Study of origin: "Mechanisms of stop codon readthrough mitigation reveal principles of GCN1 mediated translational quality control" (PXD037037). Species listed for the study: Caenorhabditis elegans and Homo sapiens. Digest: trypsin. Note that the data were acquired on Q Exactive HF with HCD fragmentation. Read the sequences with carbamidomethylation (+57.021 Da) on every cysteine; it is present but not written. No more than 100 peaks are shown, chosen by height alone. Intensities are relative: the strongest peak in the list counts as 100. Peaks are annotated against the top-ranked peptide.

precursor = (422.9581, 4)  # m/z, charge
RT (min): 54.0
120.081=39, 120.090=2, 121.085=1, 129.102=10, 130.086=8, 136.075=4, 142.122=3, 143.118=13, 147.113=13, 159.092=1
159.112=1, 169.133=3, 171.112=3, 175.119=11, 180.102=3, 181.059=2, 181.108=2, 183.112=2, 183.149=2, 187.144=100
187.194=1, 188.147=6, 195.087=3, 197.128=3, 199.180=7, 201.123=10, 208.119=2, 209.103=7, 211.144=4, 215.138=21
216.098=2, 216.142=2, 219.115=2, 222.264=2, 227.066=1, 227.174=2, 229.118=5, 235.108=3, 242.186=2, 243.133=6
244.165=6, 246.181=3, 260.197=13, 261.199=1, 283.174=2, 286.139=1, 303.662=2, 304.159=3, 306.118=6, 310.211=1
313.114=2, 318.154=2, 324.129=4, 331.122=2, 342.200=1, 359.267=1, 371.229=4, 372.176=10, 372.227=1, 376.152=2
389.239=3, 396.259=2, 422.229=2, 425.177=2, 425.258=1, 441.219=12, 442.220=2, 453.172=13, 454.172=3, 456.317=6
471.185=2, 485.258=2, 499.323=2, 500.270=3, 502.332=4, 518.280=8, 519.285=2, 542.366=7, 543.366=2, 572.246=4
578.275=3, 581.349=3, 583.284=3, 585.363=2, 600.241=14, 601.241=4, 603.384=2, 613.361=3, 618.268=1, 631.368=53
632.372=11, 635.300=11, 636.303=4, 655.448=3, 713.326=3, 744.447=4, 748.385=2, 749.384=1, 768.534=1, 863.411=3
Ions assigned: 175.12: y1; 304.16: y2; 441.22: y3; 578.28: y4; 635.30: y5; 318.15: y5^2+; 748.39: y6; 863.41: y7; 209.10: b2; 324.13: b3; 453.17: b4; 600.24: b5; 713.33: b6; 618.27: y5-NH3; 306.12: b3-H2O; 181.11: a2; 425.18: a4; 572.25: a5; 286.14: internal DLG; 342.20: internal LLD; 120.08: imm(F); 121.09: imm(F) isotope; 442.22: y3 isotope; 454.17: b4 isotope; 601.24: b5 isotope; 636.30: y5 isotope; 749.38: y6 isotope
Proposed peptide: HADEFLLDLGHHER - 0.99
Formula: C74H109N23O23
Calculated monoisotopic mass: 1687.8067 Da
Precursor mass error: -2.0 ppm
Intensity explained: 27%
From protein: Alpha-(1,6)-fucosyltransferase (FUT8, Q9BYC5)
Location: 148-161